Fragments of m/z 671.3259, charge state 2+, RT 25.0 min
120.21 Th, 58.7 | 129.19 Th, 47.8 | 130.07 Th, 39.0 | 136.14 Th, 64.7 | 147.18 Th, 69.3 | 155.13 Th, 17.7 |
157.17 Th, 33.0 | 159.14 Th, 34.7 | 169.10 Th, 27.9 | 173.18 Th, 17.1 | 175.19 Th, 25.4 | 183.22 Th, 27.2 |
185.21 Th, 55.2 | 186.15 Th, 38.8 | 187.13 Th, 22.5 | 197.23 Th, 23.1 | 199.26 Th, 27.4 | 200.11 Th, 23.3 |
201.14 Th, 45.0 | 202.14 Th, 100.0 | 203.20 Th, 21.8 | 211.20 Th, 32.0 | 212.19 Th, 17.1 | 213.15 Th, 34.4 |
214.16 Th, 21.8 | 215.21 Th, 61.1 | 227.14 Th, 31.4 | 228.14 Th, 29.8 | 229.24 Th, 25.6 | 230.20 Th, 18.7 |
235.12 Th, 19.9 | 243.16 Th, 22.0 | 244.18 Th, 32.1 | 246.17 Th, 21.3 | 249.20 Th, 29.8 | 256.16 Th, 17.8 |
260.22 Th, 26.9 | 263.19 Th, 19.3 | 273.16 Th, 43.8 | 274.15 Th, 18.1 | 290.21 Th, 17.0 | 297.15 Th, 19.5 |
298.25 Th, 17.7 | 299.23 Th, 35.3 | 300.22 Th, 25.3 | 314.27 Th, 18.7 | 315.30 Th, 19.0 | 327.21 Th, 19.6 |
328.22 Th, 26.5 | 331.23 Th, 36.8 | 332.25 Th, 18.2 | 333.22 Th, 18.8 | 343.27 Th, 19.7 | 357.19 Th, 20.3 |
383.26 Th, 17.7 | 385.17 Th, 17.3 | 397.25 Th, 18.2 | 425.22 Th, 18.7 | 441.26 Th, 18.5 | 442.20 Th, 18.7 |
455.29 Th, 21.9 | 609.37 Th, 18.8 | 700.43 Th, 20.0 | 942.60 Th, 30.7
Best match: SNAQDAFNYALK
ID confidence: highly likely
Mods: none
Molecular formula: C59H88N16O20
Theoretical neutral mass: 1340.6361 Da
Mass error: +0.9 ppm
Share of listed intensity explained: 28%
Protein match: Laminin subunit beta-2 (LOC726736, A0A7M7H5U2)
Position in protein: 1491-1502
Protein's organism: Apis mellifera
Observed mass: 1340.637 Da
Fragment ions: y1 +K = 147.18 | y2 +L = 260.22 | y3 +A = 331.23 | b2 +SN = 202.14 | b3 +A = 273.16 | y1-H2O = 129.19 | y2-NH3 = 243.16 | y3-NH3 = 314.27 | b3-NH3 = 256.16 | b4-H2O = 383.26 | imm F = 120.21 | imm Y = 136.14

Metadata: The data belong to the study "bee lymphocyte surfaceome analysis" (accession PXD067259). Source organism: Apis mellifera. The sample: material: hemocytes; extract: cell-surface tryptic shaving peptides. The proteins were cleaved with trypsin. Fragmentation by HCD; spectra measured on Orbitrap Exploris 240. Fragment masses are of low resolution, good to about 0.5 m/z.